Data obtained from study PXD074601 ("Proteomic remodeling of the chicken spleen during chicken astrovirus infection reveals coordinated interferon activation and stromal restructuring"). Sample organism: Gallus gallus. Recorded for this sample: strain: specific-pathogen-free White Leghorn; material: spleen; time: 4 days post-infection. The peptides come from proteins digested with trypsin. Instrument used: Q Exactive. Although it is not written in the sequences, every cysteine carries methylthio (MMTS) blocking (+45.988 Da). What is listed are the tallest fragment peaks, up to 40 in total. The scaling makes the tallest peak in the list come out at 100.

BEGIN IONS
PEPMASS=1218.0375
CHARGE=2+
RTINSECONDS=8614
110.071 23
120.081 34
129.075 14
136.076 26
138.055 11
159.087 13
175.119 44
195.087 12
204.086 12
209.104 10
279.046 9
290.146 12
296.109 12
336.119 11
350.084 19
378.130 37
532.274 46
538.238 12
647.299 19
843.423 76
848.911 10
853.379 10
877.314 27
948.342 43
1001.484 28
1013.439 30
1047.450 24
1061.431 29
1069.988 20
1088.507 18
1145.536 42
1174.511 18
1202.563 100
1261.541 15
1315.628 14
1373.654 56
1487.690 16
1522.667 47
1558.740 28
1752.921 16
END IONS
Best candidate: CEAFGWHAIIVDGHSVEELCK
Match confidence: 0.99
Modified residues: only the fixed ones
Formula: C106H159N27O31S4
Calculated monoisotopic mass: 2434.0578 Da
Mass error: +1.1 ppm
Matched intensity: 29%
Cleavages seen: 10 of 20
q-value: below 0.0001
Measured neutral mass: 2434.060 Da
Residues the ladder does not order: C1-E2, F4-H7, V11-D12, G13-H14, S15-E17, E18-L19, C20-K21
Annotation: 948.342 -> b8+ | 120.081 -> imm F | 1061.431 -> b9+ | 1558.740 -> y14+ | 877.314 -> b7+ | 1047.450 -> y9+ | 110.071 -> imm H | 350.084 -> b3+ | 1174.511 -> b10+ | 1261.541 -> y11+ | 538.238 -> y4+ | 296.109 -> y2+ | 853.379 -> y7+ | 279.046 -> b2+